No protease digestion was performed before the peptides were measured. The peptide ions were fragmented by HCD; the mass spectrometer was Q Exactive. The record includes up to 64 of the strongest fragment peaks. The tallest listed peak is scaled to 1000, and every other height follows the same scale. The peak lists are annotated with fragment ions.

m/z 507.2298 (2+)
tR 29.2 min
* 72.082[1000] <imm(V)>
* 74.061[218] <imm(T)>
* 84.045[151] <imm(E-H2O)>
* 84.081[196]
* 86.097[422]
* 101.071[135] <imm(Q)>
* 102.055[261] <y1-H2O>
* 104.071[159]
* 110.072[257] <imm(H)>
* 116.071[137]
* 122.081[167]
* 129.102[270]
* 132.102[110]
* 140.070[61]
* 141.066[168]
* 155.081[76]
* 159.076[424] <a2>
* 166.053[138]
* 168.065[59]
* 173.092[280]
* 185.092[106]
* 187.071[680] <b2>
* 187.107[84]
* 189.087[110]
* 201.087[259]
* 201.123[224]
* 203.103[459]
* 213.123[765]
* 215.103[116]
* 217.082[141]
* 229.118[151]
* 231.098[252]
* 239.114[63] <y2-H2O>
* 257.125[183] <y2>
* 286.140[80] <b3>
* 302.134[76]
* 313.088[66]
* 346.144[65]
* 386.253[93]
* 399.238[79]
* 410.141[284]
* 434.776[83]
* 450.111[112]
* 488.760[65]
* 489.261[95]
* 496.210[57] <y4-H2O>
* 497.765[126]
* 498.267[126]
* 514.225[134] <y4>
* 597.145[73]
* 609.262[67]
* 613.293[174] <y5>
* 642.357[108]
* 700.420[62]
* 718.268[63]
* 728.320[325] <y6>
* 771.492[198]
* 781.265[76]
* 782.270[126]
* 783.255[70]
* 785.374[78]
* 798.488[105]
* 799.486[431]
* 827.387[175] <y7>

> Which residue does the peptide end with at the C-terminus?
That is threonine (T).

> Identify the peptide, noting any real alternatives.
GEVDVEQHT
Confidence: 99%
Other candidates: none

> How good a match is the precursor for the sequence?
We calculate m/z 507.2304, so the error is -1.1 ppm.